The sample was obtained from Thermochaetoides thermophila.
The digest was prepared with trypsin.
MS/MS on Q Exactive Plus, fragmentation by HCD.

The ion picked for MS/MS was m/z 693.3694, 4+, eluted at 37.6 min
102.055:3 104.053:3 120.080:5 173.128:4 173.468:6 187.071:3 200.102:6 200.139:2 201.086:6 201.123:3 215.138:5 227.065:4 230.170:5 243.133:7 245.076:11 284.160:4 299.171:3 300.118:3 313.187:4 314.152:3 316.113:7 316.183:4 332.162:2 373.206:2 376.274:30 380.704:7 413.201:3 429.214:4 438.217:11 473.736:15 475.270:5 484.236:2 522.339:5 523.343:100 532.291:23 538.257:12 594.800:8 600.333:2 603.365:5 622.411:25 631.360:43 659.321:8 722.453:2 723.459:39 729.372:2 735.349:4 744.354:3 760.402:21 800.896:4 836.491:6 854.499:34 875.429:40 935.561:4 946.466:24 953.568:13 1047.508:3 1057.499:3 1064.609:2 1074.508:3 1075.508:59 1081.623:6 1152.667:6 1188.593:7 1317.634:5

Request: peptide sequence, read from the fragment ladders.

For precursor m/z 693.3694 and charge 4+: neutral mass 2769.448 Da.

y-ion ladder, read starting at the C-terminus, from H2O plus a proton (19.018):
y1 376.274: +357.256 = K(+229.16)
y2 523.343: +147.069 = F
y3 622.411: +99.068 = V
y4 723.459: +101.048 = T
y5 854.499: +131.040 = M
y6 953.568: +99.069 = V
y7 1081.623: +128.055 = Q
y8 1152.667: +71.044 = A
MH+ exceeds the last y ion by 1617.79, corresponding to a stretch of undetermined residues

b series (read from the N-terminus; start 1.007, a proton):
b ion 475.270: +474.263 = a mass that would fit M + N, after taking off the terminal +229.16
b ion 532.291: +57.021 = G
b ion 631.360: +99.069 = V
b ion 760.402: +129.042 = E
b ion 875.429: +115.027 = D
b ion 946.466: +71.037 = A
b ion 1075.508: +129.042 = E
b ion 1188.593: +113.085 = L/I
b ion 1317.634: +129.041 = E

b 1317.634 plus y 1152.667 differs from the neutral mass plus two protons by 301.16 = a stretch of undetermined residues

Sequence with mass gaps: {474.263}GVEDAELE{301.16}AQVMTVFK(+229.16). Read L as L or I.

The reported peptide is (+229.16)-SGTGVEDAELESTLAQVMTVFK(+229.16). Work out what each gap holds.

474.263 = (+229.16)-SGT (calculated 474.264)
301.16 = STL (calculated 301.164)
Peptide mass: 2769.451 Da (calculated).

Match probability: 99%
Peaks accounted for:
- 376.274: y1
- 523.343: y2
- 622.411: y3
- 723.459: y4
- 854.499: y5
- 953.568: y6
- 1081.623: y7
- 1152.667: y8
- 475.270: b3
- 532.291: b4
- 631.360: b5
- 760.402: b6
- 875.429: b7
- 946.466: b8
- 1075.508: b9
- 1188.593: b10
- 1317.634: b11
- 836.491: y5-H2O
- 935.561: y6-H2O
- 1057.499: b9-H2O
- 603.365: a5
- 1047.508: a9
- 173.128: TV-CO internal
- 187.071: DA internal
- 200.102: AQ internal
- 201.086: AE internal
- 201.123: TV internal
- 215.138: TL internal
- 227.065: ED-H2O internal
- 243.133: EL internal
- 245.076: ED internal
- 299.171: AQV internal
- 313.187: LAQ internal
- 314.152: VMT-H2O internal
- 316.113: EDA internal
- 332.162: VMT internal
- 373.206: STLA internal
- 102.055: E immonium
- 104.053: M immonium
- 120.080: F immonium
- 230.170: intact tag